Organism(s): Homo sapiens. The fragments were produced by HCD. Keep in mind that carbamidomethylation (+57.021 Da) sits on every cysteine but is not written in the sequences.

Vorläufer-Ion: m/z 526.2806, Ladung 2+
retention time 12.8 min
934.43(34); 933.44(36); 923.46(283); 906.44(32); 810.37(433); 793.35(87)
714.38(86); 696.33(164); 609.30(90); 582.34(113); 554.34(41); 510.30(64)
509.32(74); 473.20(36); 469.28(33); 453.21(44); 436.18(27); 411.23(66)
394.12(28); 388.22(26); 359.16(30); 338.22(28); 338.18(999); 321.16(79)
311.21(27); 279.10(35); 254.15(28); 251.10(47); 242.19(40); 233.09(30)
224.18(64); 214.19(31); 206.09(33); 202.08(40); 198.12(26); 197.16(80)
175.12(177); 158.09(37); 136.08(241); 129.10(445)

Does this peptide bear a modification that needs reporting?
No, there is none to report.

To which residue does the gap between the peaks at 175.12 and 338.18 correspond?
The separation is 163.06, consistent with tyrosine (Y) at residue mass 163.06.

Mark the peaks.
175.12 -> y1+; 338.18 -> y2+; 453.21 -> y3+; 609.30 -> y5+; 696.33 -> y6+; 810.37 -> y7+; 923.46 -> y8+; 242.19 -> b2+; 714.38 -> b7+; 158.09 -> y1-NH3+; 321.16 -> y2-NH3+; 436.18 -> y3-NH3+; 793.35 -> y7-NH3+; 906.44 -> y8-NH3+; 224.18 -> b2-H2O+; 338.22 -> b3-H2O+; 214.19 -> a2+; 202.08 -> int(NS); 251.10 -> int(DY-CO); 279.10 -> int(DY); 359.16 -> int(SGVD); 136.08 -> imm Y

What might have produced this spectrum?
KLNSGVDYR [99%]

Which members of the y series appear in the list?
y1, y2, y3, y5, y6, y7 and y8.

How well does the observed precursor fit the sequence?
The expected m/z is 526.2802, making the error +0.8 ppm.

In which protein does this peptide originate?
U6 snRNA-associated Sm-like protein LSm6 (LSM6, P62312), residues 23 to 31.